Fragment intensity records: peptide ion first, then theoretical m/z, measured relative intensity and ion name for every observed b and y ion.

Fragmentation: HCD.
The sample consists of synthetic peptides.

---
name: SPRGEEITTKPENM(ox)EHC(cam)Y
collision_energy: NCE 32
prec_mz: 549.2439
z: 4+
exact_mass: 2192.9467
peaks:
- mz: 182.081
  intensity: 37
  assignment: "y1"
- mz: 185.092
  intensity: 3
  assignment: "b2"
- mz: 264.132
  intensity: 5
  assignment: "b5++"
- mz: 328.654
  intensity: 18
  assignment: "b6++"
- mz: 341.193
  intensity: 2
  assignment: "b3"
- mz: 342.112
  intensity: 15
  assignment: "y2"
- mz: 378.128
  intensity: 1
  assignment: "y5++"
- mz: 385.196
  intensity: 4
  assignment: "b7++"
- mz: 398.215
  intensity: 1
  assignment: "b4"
- mz: 435.719
  intensity: 4
  assignment: "b8++"
- mz: 475.864
  intensity: 2
  assignment: "y11+++"
- mz: 479.171
  intensity: 5
  assignment: "y3"
- mz: 527.257
  intensity: 19
  assignment: "b5"
- mz: 548.197
  intensity: 10
  assignment: "y8++"
- mz: 550.291
  intensity: 4
  assignment: "b10++"
- mz: 608.213
  intensity: 3
  assignment: "y4"
- mz: 612.245
  intensity: 13
  assignment: "y9++"
- mz: 656.300
  intensity: 100
  assignment: "b6"
- mz: 662.768
  intensity: 12
  assignment: "y10++"
- mz: 670.628
  intensity: 1
  assignment: "y16+++"
- mz: 702.979
  intensity: 2
  assignment: "y17+++"
- mz: 713.292
  intensity: 43
  assignment: "y11++"
- mz: 720.360
  intensity: 1
  assignment: "b13++"
- mz: 755.249
  intensity: 2
  assignment: "y5"
- mz: 769.384
  intensity: 10
  assignment: "b7"
- mz: 769.834
  intensity: 5
  assignment: "y12++"
- mz: 834.356
  intensity: 1
  assignment: "y13++"
- mz: 869.292
  intensity: 2
  assignment: "y6"
- mz: 998.334
  intensity: 1
  assignment: "y7"
- mz: 1095.387
  intensity: 21
  assignment: "y8"
- mz: 1223.482
  intensity: 1
  assignment: "y9"

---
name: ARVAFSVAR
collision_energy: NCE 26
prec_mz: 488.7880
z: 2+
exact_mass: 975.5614
peaks:
- mz: 175.119
  intensity: 100
  assignment: "y1"
- mz: 228.146
  intensity: 36
  assignment: "b2"
- mz: 246.156
  intensity: 9
  assignment: "y2"
- mz: 327.214
  intensity: 6
  assignment: "b3"
- mz: 345.224
  intensity: 6
  assignment: "y3"
- mz: 366.214
  intensity: 5
  assignment: "b7++"
- mz: 401.732
  intensity: 5
  assignment: "b8++"
- mz: 432.257
  intensity: 19
  assignment: "y4"
- mz: 453.269
  intensity: 8
  assignment: "y8++"
- mz: 545.319
  intensity: 8
  assignment: "b5"
- mz: 579.325
  intensity: 30
  assignment: "y5"
- mz: 632.352
  intensity: 19
  assignment: "b6"
- mz: 650.362
  intensity: 53
  assignment: "y6"
- mz: 731.420
  intensity: 46
  assignment: "b7"
- mz: 749.430
  intensity: 95
  assignment: "y7"
- mz: 802.457
  intensity: 76
  assignment: "b8"

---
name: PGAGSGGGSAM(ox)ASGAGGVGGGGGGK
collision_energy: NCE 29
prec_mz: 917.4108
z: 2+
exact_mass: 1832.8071
peaks:
- mz: 204.134
  intensity: 16
  assignment: "y2"
- mz: 261.156
  intensity: 23
  assignment: "y3"
- mz: 283.140
  intensity: 15
  assignment: "b4"
- mz: 318.177
  intensity: 23
  assignment: "y4"
- mz: 370.172
  intensity: 29
  assignment: "b5"
- mz: 375.199
  intensity: 30
  assignment: "y5"
- mz: 432.220
  intensity: 31
  assignment: "y6"
- mz: 489.242
  intensity: 100
  assignment: "y7"
- mz: 645.331
  intensity: 28
  assignment: "y9"
- mz: 699.306
  intensity: 22
  assignment: "b10"
- mz: 702.353
  intensity: 55
  assignment: "y10"
- mz: 804.855
  intensity: 27
  assignment: "y22++"
- mz: 830.411
  intensity: 65
  assignment: "y12"
- mz: 840.374
  intensity: 20
  assignment: "y23++"
- mz: 868.884
  intensity: 22
  assignment: "y24++"
- mz: 988.481
  intensity: 44
  assignment: "y14"
- mz: 1061.432
  intensity: 21
  assignment: "b14"
- mz: 1132.469
  intensity: 32
  assignment: "b15"
- mz: 1135.516
  intensity: 26
  assignment: "y15"
- mz: 1293.585
  intensity: 29
  assignment: "y17"
- mz: 1345.580
  intensity: 35
  assignment: "b18"
- mz: 1464.650
  intensity: 20
  assignment: "y20"

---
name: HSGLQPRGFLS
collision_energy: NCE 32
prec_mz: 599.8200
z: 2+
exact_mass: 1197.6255
peaks:
- mz: 106.050
  intensity: 2
  assignment: "y1"
- mz: 110.071
  intensity: 94
  assignment: "immonium H"
- mz: 219.134
  intensity: 2
  assignment: "y2"
- mz: 225.098
  intensity: 46
  assignment: "b2"
- mz: 282.120
  intensity: 5
  assignment: "b3"
- mz: 388.712
  intensity: 2
  assignment: "b7++"
- mz: 395.204
  intensity: 7
  assignment: "b4"
- mz: 417.222
  intensity: 1
  assignment: "b8++"
- mz: 490.757
  intensity: 7
  assignment: "b9++"
- mz: 523.262
  intensity: 11
  assignment: "b5"
- mz: 547.299
  intensity: 13
  assignment: "b10++"
- mz: 579.325
  intensity: 1
  assignment: "y5"
- mz: 676.378
  intensity: 27
  assignment: "y6"
- mz: 804.436
  intensity: 13
  assignment: "y7"
- mz: 917.520
  intensity: 8
  assignment: "y8"
- mz: 974.542
  intensity: 75
  assignment: "y9"
- mz: 980.506
  intensity: 2
  assignment: "b9"
- mz: 1061.574
  intensity: 100
  assignment: "y10"

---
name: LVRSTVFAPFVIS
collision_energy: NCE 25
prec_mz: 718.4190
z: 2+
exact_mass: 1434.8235
peaks:
- mz: 106.050
  intensity: 1
  assignment: "y1"
- mz: 213.160
  intensity: 11
  assignment: "b2"
- mz: 219.134
  intensity: 40
  assignment: "y2"
- mz: 318.202
  intensity: 4
  assignment: "y3"
- mz: 369.261
  intensity: 2
  assignment: "b3"
- mz: 402.242
  intensity: 1
  assignment: "b7++"
- mz: 437.761
  intensity: 15
  assignment: "b8++"
- mz: 456.293
  intensity: 1
  assignment: "b4"
- mz: 465.271
  intensity: 1
  assignment: "y4"
- mz: 486.287
  intensity: 63
  assignment: "b9++"
- mz: 557.341
  intensity: 2
  assignment: "b5"
- mz: 559.821
  intensity: 100
  assignment: "b10++"
- mz: 562.324
  intensity: 31
  assignment: "y5"
- mz: 609.356
  intensity: 92
  assignment: "b11++"
- mz: 633.361
  intensity: 6
  assignment: "y6"
- mz: 656.409
  intensity: 9
  assignment: "b6"
- mz: 665.898
  intensity: 11
  assignment: "b12++"
- mz: 780.429
  intensity: 1
  assignment: "y7"
- mz: 803.477
  intensity: 14
  assignment: "b7"
- mz: 874.515
  intensity: 75
  assignment: "b8"
- mz: 971.567
  intensity: 1
  assignment: "b9"
- mz: 1118.636
  intensity: 36
  assignment: "b10"
- mz: 1217.704
  intensity: 52
  assignment: "b11"
- mz: 1223.678
  intensity: 1
  assignment: "y11"

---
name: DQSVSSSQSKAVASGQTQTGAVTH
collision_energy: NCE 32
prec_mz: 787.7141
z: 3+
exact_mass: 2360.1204
peaks:
- mz: 129.066
  intensity: 5
  assignment: "y2++"
- mz: 156.077
  intensity: 59
  assignment: "y1"
- mz: 244.093
  intensity: 100
  assignment: "b2"
- mz: 257.124
  intensity: 52
  assignment: "y2"
- mz: 331.125
  intensity: 40
  assignment: "b3"
- mz: 356.193
  intensity: 19
  assignment: "y3"
- mz: 357.182
  intensity: 2
  assignment: "y7++"
- mz: 407.706
  intensity: 2
  assignment: "y8++"
- mz: 427.230
  intensity: 7
  assignment: "y4"
- mz: 430.193
  intensity: 7
  assignment: "b4"
- mz: 484.251
  intensity: 27
  assignment: "y5"
- mz: 517.225
  intensity: 6
  assignment: "b5"
- mz: 517.741
  intensity: 3
  assignment: "b10++"
- mz: 553.260
  intensity: 8
  assignment: "b11++"
- mz: 579.281
  intensity: 1
  assignment: "y12++"
- mz: 585.299
  intensity: 38
  assignment: "y6"
- mz: 638.312
  intensity: 3
  assignment: "b13++"
- mz: 710.339
  intensity: 2
  assignment: "b15++"
- mz: 713.358
  intensity: 14
  assignment: "y7"
- mz: 728.381
  intensity: 4
  assignment: "y15++"
- mz: 771.897
  intensity: 6
  assignment: "y16++"
- mz: 774.368
  intensity: 2
  assignment: "b16++"
- mz: 814.405
  intensity: 30
  assignment: "y8"
- mz: 824.892
  intensity: 2
  assignment: "b17++"
- mz: 879.442
  intensity: 5
  assignment: "y18++"
- mz: 906.380
  intensity: 2
  assignment: "b9"
- mz: 922.958
  intensity: 8
  assignment: "y19++"
- mz: 942.464
  intensity: 5
  assignment: "y9"
- mz: 966.474
  intensity: 32
  assignment: "y20++"
- mz: 999.485
  intensity: 22
  assignment: "y10"
- mz: 1016.009
  intensity: 10
  assignment: "y21++"
- mz: 1059.525
  intensity: 22
  assignment: "y22++"
- mz: 1086.517
  intensity: 22
  assignment: "y11"
- mz: 1105.512
  intensity: 14
  assignment: "b11"
- mz: 1157.555
  intensity: 26
  assignment: "y12"
- mz: 1204.580
  intensity: 7
  assignment: "b12"
- mz: 1256.623
  intensity: 7
  assignment: "y13"
- mz: 1275.618
  intensity: 2
  assignment: "b13"
- mz: 1327.660
  intensity: 7
  assignment: "y14"

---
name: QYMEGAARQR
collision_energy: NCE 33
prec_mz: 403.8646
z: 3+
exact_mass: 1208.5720
peaks:
- mz: 175.119
  intensity: 14
  assignment: "y1"
- mz: 230.143
  intensity: 1
  assignment: "y3++"
- mz: 265.662
  intensity: 3
  assignment: "y4++"
- mz: 292.129
  intensity: 1
  assignment: "b2"
- mz: 301.180
  intensity: 3
  assignment: "y5++"
- mz: 303.178
  intensity: 7
  assignment: "y2"
- mz: 329.691
  intensity: 68
  assignment: "y6++"
- mz: 394.212
  intensity: 73
  assignment: "y7++"
- mz: 459.279
  intensity: 1
  assignment: "y3"
- mz: 459.732
  intensity: 100
  assignment: "y8++"
- mz: 518.237
  intensity: 3
  assignment: "b9++"
- mz: 530.316
  intensity: 1
  assignment: "y4"
- mz: 541.264
  intensity: 17
  assignment: "y9++"
- mz: 601.353
  intensity: 1
  assignment: "y5"
- mz: 658.374
  intensity: 3
  assignment: "y6"
- mz: 787.417
  intensity: 2
  assignment: "y7"

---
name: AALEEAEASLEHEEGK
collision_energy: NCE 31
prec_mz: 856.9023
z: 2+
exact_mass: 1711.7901
peaks:
- mz: 143.081
  intensity: 24
  assignment: "b2"
- mz: 147.113
  intensity: 20
  assignment: "y1"
- mz: 204.134
  intensity: 29
  assignment: "y2"
- mz: 256.166
  intensity: 67
  assignment: "b3"
- mz: 333.177
  intensity: 17
  assignment: "y3"
- mz: 385.208
  intensity: 45
  assignment: "b4"
- mz: 462.219
  intensity: 20
  assignment: "y4"
- mz: 514.251
  intensity: 39
  assignment: "b5"
- mz: 564.762
  intensity: 5
  assignment: "y10++"
- mz: 585.288
  intensity: 22
  assignment: "b6"
- mz: 599.278
  intensity: 61
  assignment: "y5"
- mz: 600.281
  intensity: 19
  assignment: "y11++"
- mz: 664.802
  intensity: 27
  assignment: "y12++"
- mz: 714.330
  intensity: 20
  assignment: "b7"
- mz: 728.321
  intensity: 33
  assignment: "y6"
- mz: 729.323
  intensity: 38
  assignment: "y13++"
- mz: 785.368
  intensity: 12
  assignment: "b8"
- mz: 785.865
  intensity: 46
  assignment: "y14++"
- mz: 821.384
  intensity: 16
  assignment: "y15++"
- mz: 841.405
  intensity: 36
  assignment: "y7"
- mz: 928.437
  intensity: 83
  assignment: "y8"
- mz: 999.474
  intensity: 99
  assignment: "y9"
- mz: 1128.517
  intensity: 90
  assignment: "y10"
- mz: 1199.554
  intensity: 100
  assignment: "y11"
- mz: 1328.596
  intensity: 75
  assignment: "y12"
- mz: 1380.628
  intensity: 8
  assignment: "b13"
- mz: 1457.639
  intensity: 39
  assignment: "y13"
- mz: 1509.670
  intensity: 9
  assignment: "b14"

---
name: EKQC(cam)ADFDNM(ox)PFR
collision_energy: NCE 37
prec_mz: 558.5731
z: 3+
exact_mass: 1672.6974
peaks:
- mz: 175.119
  intensity: 34
  assignment: "y1"
- mz: 210.124
  intensity: 6
  assignment: "y3++"
- mz: 258.145
  intensity: 5
  assignment: "b2"
- mz: 283.641
  intensity: 1
  assignment: "y4++"
- mz: 322.187
  intensity: 11
  assignment: "y2"
- mz: 386.203
  intensity: 7
  assignment: "b3"
- mz: 419.240
  intensity: 100
  assignment: "y3"
- mz: 529.224
  intensity: 3
  assignment: "y8++"
- mz: 546.234
  intensity: 2
  assignment: "b4"
- mz: 566.276
  intensity: 10
  assignment: "y4"
- mz: 680.318
  intensity: 12
  assignment: "y5"
- mz: 795.345
  intensity: 8
  assignment: "y6"
- mz: 994.393
  intensity: 4
  assignment: "b8"
- mz: 1057.441
  intensity: 2
  assignment: "y8"